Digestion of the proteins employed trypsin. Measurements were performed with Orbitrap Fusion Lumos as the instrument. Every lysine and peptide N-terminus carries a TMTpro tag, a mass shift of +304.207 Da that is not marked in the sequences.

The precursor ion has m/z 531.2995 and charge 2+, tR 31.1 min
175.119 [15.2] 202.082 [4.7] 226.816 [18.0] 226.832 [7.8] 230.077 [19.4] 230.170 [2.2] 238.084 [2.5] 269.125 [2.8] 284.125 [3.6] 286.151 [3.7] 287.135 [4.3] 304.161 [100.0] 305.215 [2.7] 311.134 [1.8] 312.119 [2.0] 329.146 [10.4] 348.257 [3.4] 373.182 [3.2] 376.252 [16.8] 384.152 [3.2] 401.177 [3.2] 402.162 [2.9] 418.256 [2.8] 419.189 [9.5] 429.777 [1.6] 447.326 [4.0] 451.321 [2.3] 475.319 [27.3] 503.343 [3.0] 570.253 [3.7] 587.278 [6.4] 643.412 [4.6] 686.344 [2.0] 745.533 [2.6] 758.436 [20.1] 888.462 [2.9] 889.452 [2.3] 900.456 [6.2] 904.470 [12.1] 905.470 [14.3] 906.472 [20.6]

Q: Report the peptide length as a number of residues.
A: The peptide has 7 residues.

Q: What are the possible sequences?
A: AVPAN[Deamidated]ER
Confidence: near certain

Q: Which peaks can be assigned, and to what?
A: y2 = 304.16, b2 = 475.32, b5 = 758.44, b1 = 376.25, y1 = 175.12, y3 = 419.19, y5 = 587.28, b4 = 643.41, y2-NH3 = 287.14, a2 = 447.33, y5-NH3 = 570.25, y2-H2O = 286.15, PAN[Deamidated] internal = 284.13, a1 = 348.26, y3-H2O = 401.18, y3-NH3 = 402.16, intact tag = 305.22, y6 = 686.34

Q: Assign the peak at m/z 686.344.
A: What appears at m/z 686.344 is y6, namely the last 6 residues (VPANER), charge 1+.